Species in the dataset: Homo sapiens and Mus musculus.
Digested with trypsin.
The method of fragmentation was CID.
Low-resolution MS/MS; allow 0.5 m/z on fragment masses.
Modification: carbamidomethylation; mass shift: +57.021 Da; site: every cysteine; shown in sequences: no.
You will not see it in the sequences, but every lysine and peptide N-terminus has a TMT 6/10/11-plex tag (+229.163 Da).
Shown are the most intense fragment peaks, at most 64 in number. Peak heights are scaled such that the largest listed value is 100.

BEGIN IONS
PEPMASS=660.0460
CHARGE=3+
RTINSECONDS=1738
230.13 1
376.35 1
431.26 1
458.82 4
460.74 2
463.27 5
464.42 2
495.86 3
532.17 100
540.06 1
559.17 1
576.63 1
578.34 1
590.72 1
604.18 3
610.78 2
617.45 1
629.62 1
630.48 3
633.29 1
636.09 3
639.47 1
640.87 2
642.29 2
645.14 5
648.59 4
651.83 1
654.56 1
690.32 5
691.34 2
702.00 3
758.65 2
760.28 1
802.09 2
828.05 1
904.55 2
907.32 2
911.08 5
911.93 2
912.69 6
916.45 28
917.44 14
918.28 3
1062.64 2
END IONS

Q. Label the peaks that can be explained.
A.
y2 +SK: 463.27
y5 +GGL: 690.32
y7 +PE: 916.45
y7²⁺: 458.82
b5²⁺: 532.17
b7²⁺ +PE: 645.14
b9²⁺ +GG: 702.00
b10²⁺ +L: 758.65
b11²⁺ +S: 802.09
y2 13C: 464.42
y5 13C: 691.34
y7 13C: 917.44

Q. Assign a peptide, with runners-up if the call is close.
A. KLCSDPEGGLSK
Confidence: high, 99%

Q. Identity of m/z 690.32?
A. mz=690.32; ion=y5; description=the last 5 residues (GGLSK), charge 1+

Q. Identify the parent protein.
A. Zinc finger ZZ-type and EF-hand domain-containing protein 1 (Zzef1, Q5SSH7, Mus musculus), residues 1067 to 1078.

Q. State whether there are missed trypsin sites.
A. 1, namely after K1.

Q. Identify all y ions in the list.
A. y2, y5 and y7.